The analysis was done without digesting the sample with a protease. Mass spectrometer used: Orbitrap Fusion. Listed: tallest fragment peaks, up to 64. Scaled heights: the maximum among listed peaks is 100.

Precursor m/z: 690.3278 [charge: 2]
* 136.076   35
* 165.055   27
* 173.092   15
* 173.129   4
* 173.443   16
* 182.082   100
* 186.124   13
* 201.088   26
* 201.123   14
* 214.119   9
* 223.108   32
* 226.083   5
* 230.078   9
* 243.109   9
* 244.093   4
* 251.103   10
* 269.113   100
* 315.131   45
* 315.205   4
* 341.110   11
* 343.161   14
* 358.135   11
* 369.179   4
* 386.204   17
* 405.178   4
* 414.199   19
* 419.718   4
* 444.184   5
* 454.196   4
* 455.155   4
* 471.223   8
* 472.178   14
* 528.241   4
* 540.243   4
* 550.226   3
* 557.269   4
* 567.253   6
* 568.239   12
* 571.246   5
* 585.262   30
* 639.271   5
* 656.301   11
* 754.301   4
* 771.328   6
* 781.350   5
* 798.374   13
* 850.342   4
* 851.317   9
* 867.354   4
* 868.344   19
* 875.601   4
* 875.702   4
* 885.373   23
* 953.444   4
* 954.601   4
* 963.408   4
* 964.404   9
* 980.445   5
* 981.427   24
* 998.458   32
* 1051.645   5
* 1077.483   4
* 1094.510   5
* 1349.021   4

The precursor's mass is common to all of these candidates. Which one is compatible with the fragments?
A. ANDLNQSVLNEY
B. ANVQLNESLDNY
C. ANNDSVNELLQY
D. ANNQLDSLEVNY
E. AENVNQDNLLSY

(E)
The counts of b and y ions that match are 4 for A, 1 for B, 1 for C, 2 for D and 10 for E.

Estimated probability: 0.99
Peak assignments:
* 136.076 = imm. Y
* 173.092 = a2
* 173.129 = internal-LS-CO
* 182.082 = y1
* 186.124 = internal-NV-CO
* 201.088 = b2
* 201.123 = internal-LS
* 214.119 = internal-NV
* 226.083 = internal-EN-H2O
* 230.078 = internal-DN
* 243.109 = internal-NQ
* 244.093 = internal-EN
* 251.103 = y2-H2O
* 269.113 = y2
* 315.131 = b3
* 343.161 = internal-ENV
* 358.135 = internal-NQD
* 386.204 = a4
* 414.199 = b4
* 471.223 = internal-QDNL
* 472.178 = internal-NQDN
* 528.241 = b5
* 639.271 = b6-NH3
* 656.301 = b6
* 754.301 = b7-NH3
* 771.328 = b7
* 867.354 = b8-H2O
* 868.344 = b8-NH3
* 885.373 = b8
* 980.445 = b9-H2O
* 981.427 = b9-NH3
* 998.458 = b9
* 1094.510 = b10-NH3